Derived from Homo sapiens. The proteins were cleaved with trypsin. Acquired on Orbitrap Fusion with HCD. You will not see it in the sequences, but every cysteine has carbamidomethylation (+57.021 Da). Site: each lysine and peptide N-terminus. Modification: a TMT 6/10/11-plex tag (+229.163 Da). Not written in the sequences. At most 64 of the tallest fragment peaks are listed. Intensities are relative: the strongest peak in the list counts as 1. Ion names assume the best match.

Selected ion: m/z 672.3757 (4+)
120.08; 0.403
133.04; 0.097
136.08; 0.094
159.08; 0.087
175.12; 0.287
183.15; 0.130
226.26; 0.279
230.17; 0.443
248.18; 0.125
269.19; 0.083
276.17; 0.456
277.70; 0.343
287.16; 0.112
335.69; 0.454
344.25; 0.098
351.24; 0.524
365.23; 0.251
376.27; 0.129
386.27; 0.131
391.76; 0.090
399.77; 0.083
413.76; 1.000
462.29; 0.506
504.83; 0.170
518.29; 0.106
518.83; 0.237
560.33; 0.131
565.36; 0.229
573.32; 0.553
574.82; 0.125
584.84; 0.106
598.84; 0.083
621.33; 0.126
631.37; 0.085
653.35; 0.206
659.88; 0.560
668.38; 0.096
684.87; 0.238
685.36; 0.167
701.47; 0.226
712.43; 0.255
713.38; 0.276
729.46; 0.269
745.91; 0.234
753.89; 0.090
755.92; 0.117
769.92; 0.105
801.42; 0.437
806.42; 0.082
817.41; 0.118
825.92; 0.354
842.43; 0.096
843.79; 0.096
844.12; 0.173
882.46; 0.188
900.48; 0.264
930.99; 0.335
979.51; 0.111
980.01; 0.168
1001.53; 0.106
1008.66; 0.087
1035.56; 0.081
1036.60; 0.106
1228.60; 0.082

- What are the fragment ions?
  F immonium = 120.08; C(cam) immonium = 133.04; y1 = 175.12; intact tag = 230.17; y2 = 276.17; b4++ = 365.23; b1 = 386.27; b5++ = 413.76; b6++ = 462.29; y7++ = 518.29; b7++ = 518.83; b3-NH3 = 565.36; y8++ = 574.82; b8++ = 598.84; y9++ = 631.37; y16+++ = 653.35; y10++ = 659.88; b10++ = 684.87; a4 = 701.47; b4-NH3 = 712.43; b11++ = 713.38; b4 = 729.46; y12++ = 745.91; b12++ = 769.92; y13-NH3++ = 817.41; y13++ = 825.92; y14++ = 882.46; y15++ = 930.99; y16++ = 979.51; y16++ isotope = 980.01; y7 = 1035.56

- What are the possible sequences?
  RPVFPPLCGDGLLSGKEETR
P(correct): 99%
Also possible: none close